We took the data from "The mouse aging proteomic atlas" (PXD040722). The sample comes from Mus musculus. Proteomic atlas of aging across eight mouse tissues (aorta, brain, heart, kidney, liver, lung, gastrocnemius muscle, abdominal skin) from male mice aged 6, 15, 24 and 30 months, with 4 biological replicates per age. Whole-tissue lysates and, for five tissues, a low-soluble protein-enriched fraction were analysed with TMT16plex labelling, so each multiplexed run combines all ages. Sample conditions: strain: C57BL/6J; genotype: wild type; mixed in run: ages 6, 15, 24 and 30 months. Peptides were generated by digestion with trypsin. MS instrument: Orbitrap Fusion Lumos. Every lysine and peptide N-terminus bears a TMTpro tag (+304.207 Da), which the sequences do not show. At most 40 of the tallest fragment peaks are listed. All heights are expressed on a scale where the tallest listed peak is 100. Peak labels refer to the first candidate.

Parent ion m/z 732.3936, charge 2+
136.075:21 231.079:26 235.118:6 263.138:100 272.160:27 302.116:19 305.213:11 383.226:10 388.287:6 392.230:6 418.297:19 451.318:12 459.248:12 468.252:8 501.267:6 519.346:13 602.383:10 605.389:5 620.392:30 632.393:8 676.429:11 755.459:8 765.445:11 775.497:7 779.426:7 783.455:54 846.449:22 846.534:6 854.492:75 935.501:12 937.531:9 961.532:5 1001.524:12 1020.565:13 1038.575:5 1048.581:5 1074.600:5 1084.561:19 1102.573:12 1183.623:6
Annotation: {"y(2)+": 263.138, "b(5)+": 854.492, "b(4)+": 783.455, "b(3)+": 620.392, "immonium Y": 136.075, "b(1)+": 418.297, "b(7)-H2O+": 1084.561, "b(2)+": 519.346, "b(7)+": 1102.573, "b(6)+": 1001.524, "whole tag": 305.213, "b(4)-H2O+": 765.445, "b(3)-H2O+": 602.383, "b(6)-CH4SO+": 937.531, "a(4)+": 755.459, "b(8)-H2O+": 1183.623, "b(7)-CH4SO+": 1038.575}
Possible identities: {"LTTYAM[+15.9949]TVPF": "secure, 99%"}
PTMs: oxidation on M6
Molecular formula: C62[13C]7H107N11[15N]2O19S
Precursor mass error: +1.6 ppm
Explained intensity: 63%
Bonds covered: 8 of 9
From protein: Trifunctional enzyme subunit alpha, mitochondrial (Hadha, Q8BMS1)
Position in protein: 268-277
Taxon: Mus musculus
Observed mass: 1462.773 Da
Specificity: one end was not made by the enzyme
Order not shown by the fragments: P9-F10